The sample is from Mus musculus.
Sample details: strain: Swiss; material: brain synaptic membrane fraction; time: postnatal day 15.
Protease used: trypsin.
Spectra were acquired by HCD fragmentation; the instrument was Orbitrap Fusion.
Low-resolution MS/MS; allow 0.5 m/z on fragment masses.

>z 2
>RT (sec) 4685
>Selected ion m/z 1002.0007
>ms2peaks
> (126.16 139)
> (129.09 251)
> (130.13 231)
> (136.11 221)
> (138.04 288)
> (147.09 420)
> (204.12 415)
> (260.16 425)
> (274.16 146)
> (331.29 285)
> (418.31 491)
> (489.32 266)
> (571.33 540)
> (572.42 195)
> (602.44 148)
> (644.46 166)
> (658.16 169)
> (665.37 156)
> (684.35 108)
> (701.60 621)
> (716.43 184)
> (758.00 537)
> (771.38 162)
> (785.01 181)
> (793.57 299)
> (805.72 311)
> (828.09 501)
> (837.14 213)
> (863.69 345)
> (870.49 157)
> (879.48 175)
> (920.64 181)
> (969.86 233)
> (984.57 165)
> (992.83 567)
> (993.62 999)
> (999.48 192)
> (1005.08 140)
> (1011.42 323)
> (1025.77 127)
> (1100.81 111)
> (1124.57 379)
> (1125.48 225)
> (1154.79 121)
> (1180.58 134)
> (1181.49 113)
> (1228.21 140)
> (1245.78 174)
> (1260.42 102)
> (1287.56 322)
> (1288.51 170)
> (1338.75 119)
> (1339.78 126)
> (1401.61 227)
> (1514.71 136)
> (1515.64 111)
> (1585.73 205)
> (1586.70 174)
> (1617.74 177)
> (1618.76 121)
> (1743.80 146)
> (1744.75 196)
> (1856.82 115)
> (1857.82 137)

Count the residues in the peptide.
It has 18 residues.

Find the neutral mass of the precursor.
Computed: 2001.987 Da. Method: (m/z − 1.00728) × 2.

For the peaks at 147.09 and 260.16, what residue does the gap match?
The step is 113.07; leucine or isoleucine (L/I) has residue mass 113.08 and matches it.

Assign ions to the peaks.
- y1-H2O, 129.09
- y1, 147.09
- y2, 260.16
- y3, 331.29
- y4, 418.31
- y5, 489.32
- y6, 602.44
- b11^2, 644.46
- b5, 665.37
- b12^2, 701.60
- y7, 716.43
- b13^2, 758.00
- b14^2, 793.57
- y15^2, 805.72
- b15^2, 837.14
- y8, 879.48
- y17^2, 920.64
- parent-H2O^2, 992.83
- b9, 1011.42
- b10, 1124.57
- b10+i, 1125.48
- y11, 1180.58
- y11+i, 1181.49
- b11, 1287.56
- b11+i, 1288.51
- y13, 1338.75
- y13+i, 1339.78
- b12, 1401.61
- b13, 1514.71
- b13+i, 1515.64
- b14, 1585.73
- b14+i, 1586.70
- b16, 1743.80
- b16+i, 1744.75
- b17, 1856.82
- b17+i, 1857.82

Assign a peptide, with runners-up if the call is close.
YTERDASGMLYNLASAIK [high, 99%]

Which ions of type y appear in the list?
y1, y2, y3, y4, y5, y6, y7, y8, y11, y13, y15 and y17.